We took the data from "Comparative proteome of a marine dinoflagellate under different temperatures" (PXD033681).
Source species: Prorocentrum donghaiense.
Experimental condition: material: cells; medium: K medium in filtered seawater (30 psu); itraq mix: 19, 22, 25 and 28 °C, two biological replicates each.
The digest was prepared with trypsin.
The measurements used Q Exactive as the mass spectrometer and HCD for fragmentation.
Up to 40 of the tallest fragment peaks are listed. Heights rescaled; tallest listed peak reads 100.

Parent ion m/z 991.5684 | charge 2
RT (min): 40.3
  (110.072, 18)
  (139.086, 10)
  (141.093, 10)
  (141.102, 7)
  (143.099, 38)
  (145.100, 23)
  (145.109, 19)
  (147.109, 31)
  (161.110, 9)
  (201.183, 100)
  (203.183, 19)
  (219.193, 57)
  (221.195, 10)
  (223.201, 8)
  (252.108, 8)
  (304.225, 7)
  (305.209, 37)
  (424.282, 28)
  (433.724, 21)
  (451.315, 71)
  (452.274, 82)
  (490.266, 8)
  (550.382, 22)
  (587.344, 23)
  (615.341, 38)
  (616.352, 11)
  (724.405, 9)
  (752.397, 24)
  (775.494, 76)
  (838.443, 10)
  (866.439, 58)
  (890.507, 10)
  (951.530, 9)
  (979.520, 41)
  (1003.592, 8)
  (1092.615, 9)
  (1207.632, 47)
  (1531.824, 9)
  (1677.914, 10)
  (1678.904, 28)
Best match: (itraq8)-FYHNIIDGPAVK(itraq8)
Confidence: very high, 99%
Mods: an iTRAQ 8-plex tag on the N-terminus and an iTRAQ 8-plex tag on K12
Theoretical neutral mass: 1981.1247 Da
Error: -1.2 ppm
Bond coverage: 9 of 11
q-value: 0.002
Explained peaks:
- 451.315: y1 +K(itraq8)
- 550.382: y2 +V
- 775.494: y5 +GPA
- 890.507: y6 +D
- 1003.592: y7 +I
- 452.274: b1 +(itraq8)-F
- 615.341: b2 +Y
- 752.397: b3 +H
- 866.439: b4 +N
- 979.520: b5 +I
- 1092.615: b6 +I
- 1207.632: b7 +D
- 1531.824: b11
- 424.282: a1
- 587.344: a2
- 724.405: a3
- 838.443: a4
- 951.530: a5
- 252.108: int HN
- 110.072: immonium H
- 305.209: whole tag